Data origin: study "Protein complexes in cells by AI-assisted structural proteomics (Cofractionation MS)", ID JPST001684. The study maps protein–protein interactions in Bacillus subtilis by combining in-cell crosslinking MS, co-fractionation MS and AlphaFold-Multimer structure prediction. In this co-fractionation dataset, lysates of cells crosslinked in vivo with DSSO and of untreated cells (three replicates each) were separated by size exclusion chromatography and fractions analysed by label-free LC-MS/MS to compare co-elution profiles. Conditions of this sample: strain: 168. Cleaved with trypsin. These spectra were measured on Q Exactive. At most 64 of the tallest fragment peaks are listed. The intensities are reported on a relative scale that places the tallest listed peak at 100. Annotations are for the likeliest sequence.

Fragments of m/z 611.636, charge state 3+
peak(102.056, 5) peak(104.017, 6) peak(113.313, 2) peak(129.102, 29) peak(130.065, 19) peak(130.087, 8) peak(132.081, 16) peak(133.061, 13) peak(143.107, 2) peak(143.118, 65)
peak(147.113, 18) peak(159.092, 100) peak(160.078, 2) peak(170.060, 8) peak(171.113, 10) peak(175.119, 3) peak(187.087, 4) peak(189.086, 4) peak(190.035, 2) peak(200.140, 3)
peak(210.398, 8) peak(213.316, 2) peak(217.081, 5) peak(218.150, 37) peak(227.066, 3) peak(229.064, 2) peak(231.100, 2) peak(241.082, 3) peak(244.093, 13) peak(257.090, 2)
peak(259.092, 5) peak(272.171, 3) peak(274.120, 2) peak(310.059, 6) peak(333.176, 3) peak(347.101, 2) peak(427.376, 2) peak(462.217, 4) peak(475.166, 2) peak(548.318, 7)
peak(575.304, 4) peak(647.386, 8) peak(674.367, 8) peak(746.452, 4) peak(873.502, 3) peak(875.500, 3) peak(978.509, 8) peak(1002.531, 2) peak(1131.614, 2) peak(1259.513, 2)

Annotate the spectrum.
y1 = 147.113, y2 = 218.150, y3 = 333.176, y4 = 462.217, y5 = 575.304, y6 = 674.367, y8 = 873.502, y9 = 1002.531, b2 = 171.113, y1-H2O = 129.102, y1-NH3 = 130.087, y2-H2O = 200.140, a2 = 143.118, internal SE-CO = 189.086, internal SE = 217.081, internal EE-H2O = 241.082, internal EE = 259.092, internal WS = 274.120, internal SEEE = 475.166, Imm-E = 102.056, Imm-W = 159.092

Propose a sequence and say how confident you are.
1) GLWSEEEEAKVIEDAK: 99%

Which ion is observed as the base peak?
The peak at m/z 159.092 comes from Imm-W, that is, the immonium ion of tryptophan.

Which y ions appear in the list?
y1, y2, y3, y4, y5, y6, y8 and y9.

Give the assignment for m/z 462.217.
The ion y4 gives the peak at m/z 462.217; it corresponds to the last 4 residues (EDAK), charge 1+.

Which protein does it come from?
Pyruvate dehydrogenase E1 component subunit alpha (pdhA, P21881), residues 310 to 325.